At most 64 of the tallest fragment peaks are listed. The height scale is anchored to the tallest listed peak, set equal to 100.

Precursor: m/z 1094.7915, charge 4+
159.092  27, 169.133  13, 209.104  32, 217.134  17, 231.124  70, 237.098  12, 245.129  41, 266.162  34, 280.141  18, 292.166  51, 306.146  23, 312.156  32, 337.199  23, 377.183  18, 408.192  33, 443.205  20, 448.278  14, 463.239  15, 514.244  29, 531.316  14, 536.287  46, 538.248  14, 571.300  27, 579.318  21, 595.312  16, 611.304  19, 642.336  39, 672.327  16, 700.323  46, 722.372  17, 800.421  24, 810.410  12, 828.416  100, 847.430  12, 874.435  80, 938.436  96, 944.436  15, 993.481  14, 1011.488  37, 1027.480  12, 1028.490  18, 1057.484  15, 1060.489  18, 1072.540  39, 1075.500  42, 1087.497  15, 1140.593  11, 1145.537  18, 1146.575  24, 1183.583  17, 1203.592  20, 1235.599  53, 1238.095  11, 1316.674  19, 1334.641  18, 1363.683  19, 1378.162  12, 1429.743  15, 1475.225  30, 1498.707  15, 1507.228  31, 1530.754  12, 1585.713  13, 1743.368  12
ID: KHAAYAWPFYKPVDVEALGLHDYC(+57.02)DIIKHPM(+15.99)DMSTIK
Confidence: low, 55%
Alternative assignments: KHAAYAWPFYKPVDVEALGLHDYC(+57.02)DIIKHPMDM(+15.99)STIK [low, 40%]
Ions assigned, taking the likeliest candidate: 159.09 immonium W, 209.10 internal-HA, 217.13 internal-PF-CO, 245.13 internal-PF, 266.16 b2, 280.14 internal-HAA, 292.17 internal-YK, 306.15 internal-AAY, 312.16 internal-PVD, 337.20 b3, 377.18 internal-AAYA, 408.19 internal-PFY, 443.21 internal-HAAY, 448.28 y4, 463.24 b8 2+, 536.29 internal-PFYK, 538.25 y9 2+, 571.30 b5, 579.32 y5, 611.30 internal-PVDVEA, 642.34 b6, 722.37 b12-NH3 2+, 800.42 a7, 810.41 b7-H2O, 828.42 b7, 874.44 y8-CH4SO, 938.44 y8, 1028.49 y17-CH4SO 2+, 1057.48 y9-H2O, 1060.49 y17 2+, 1072.54 b9, 1075.50 y9, 1145.54 y19 2+, 1183.58 y30 3+, 1203.59 y10, 1235.60 b10, 1316.67 y11, 1363.68 b11, 1429.74 y12, 1475.23 y26-CH4SO 2+, 1498.71 y26-NH3 2+, 1507.23 y26 2+, 1530.75 b26 2+

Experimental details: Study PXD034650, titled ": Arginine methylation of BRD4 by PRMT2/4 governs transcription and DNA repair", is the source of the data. Derived from Homo sapiens. Conditions of this sample: strain: HEK293T; material: Myc-BRD4 immunoprecipitate gel band; genotype: overexpression of Myc-BRD4. The protein sample was treated with trypsin for digestion. Instrument: Orbitrap Fusion Lumos (fragmentation by HCD).